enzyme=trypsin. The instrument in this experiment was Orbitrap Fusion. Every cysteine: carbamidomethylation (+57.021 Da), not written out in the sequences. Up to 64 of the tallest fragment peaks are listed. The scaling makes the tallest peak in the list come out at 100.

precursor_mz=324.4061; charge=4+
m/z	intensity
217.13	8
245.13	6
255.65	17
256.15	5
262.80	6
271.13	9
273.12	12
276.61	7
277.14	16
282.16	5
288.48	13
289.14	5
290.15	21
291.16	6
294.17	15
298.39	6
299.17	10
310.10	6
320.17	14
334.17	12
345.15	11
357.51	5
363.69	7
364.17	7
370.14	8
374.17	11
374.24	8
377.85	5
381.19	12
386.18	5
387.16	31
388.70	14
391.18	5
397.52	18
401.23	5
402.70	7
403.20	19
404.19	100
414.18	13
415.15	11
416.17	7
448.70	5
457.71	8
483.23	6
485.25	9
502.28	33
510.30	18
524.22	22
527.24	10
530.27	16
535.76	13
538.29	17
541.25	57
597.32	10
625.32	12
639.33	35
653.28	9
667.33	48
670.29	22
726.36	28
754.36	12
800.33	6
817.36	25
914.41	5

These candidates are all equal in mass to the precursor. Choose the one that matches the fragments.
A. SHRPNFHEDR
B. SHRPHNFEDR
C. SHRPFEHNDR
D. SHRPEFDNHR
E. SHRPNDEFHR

SHRPFEHNDR, choice C. Ion matches (b and y): 10 for A, 10 for B, 16 for C, 12 for D and 9 for E.

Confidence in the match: 0.99
Peak labels: {"y2": 290.15, "y3": 404.19, "y4": 541.25, "y4 2+": 271.13, "y5": 670.29, "y6": 817.36, "y6 3+": 273.12, "y7": 914.41, "y7 2+": 457.71, "y8 2+": 535.76, "y8 3+": 357.51, "y9 3+": 403.20, "b3": 381.19, "b5": 625.32, "b6": 754.36, "b9 3+": 374.17, "y3-H2O": 386.18, "y3-NH3": 387.16, "y4-NH3": 524.22, "y6-NH3": 800.33, "y7-H2O 2+": 448.70, "y8-NH3 2+": 527.24, "b3-NH3": 364.17, "a5": 597.32, "a6": 726.36, "internal PF-CO": 217.13, "internal PF": 245.13, "internal HR": 294.17, "internal RPF": 401.23, "internal FEH": 414.18, "internal RPFE": 530.27, "internal HRPF": 538.29}